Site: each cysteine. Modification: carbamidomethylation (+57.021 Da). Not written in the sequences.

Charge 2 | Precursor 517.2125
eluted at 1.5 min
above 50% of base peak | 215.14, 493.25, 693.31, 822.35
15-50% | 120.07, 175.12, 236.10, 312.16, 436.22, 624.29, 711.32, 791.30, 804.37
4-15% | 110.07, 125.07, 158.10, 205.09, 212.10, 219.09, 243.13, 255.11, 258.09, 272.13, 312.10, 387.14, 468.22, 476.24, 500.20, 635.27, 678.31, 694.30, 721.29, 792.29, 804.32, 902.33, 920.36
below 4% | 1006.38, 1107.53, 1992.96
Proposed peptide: LES(ph)MGFNR
Match probability: 0.99
Mods: phosphorylation on S3 | Elemental formula: C40H65N12O16PS | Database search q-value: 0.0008 | Neutral mass: 1032.410 Da | Order taken from the database: L1-E2, S3-M4, F6-N7
Marked peaks: 175.12 [y1] | 215.14 [a2] | 243.13 [b2] | 272.13 [y2-NH3] | 387.14 [y6-H2O²⁺] | 436.22 [y3] | 468.22 [p-H3PO4²⁺] | 493.25 [y4] | 693.31 [y6-H3PO4]

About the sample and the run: The sample: organism: Hordeum vulgare; material: seed embryo; extract: phosphopeptide enrichment (HAMMOC). Digestion: trypsin. Measured on TripleTOF 5600.